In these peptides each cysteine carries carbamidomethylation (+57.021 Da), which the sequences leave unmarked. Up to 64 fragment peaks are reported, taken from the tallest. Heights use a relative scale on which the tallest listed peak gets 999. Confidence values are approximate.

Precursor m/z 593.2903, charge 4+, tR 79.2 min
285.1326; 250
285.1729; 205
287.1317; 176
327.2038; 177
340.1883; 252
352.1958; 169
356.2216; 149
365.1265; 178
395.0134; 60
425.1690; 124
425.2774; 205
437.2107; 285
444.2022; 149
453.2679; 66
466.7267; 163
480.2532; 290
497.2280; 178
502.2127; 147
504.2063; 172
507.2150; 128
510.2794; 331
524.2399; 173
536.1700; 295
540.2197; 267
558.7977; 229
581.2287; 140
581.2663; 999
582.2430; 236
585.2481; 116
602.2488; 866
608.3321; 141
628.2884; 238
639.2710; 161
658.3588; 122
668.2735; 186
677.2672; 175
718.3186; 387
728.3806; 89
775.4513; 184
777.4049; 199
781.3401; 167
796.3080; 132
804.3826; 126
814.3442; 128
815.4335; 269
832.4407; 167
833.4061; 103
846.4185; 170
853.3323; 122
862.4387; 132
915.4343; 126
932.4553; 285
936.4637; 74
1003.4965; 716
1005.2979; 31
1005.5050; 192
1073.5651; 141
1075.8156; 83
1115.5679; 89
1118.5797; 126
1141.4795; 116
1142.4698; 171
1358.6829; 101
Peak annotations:
285.1326  b(2)+
340.1883  PEI internal
352.1958  TIH internal
437.2107  IHGE internal
453.2679  PEII internal
466.7267  y(8)++
507.2150  y(4)-NH3+
524.2399  y(4)+
558.7977  y(10)++
581.2663  y(5)+
602.2488  b(5)+
718.3186  y(6)+
728.3806  y(13)++
814.3442  b(7)+
915.4343  y(8)-NH3+
932.4553  y(8)+
1003.4965  y(9)+
1141.4795  b(10)+
1358.6829  y(12)+
ID: HFESTPDTPEIIATIHGEGYR, high
Modified residues: none
Formula: C105H156N28O35
Calculated mass: 2369.1288 Da
Matched intensity: 43%
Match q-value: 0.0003
Source protein: Aerobic respiration control protein ArcA (arcA, P0A9Q3)
Protein positions: 211-231

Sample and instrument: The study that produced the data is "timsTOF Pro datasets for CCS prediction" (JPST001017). Sampled organism(s): Escherichia coli. Tryptic digest of E. coli proteins, SCX StageTip fractionation, LC-MS/MS on timsTOF Pro with trapped ion mobility. Recorded for this sample: run type: fraction series; extract: tryptic digest, SCX StageTip fractionation; fraction: SCX fraction 1. Digestion enzyme: trypsin. MS instrument: timsTOF Pro.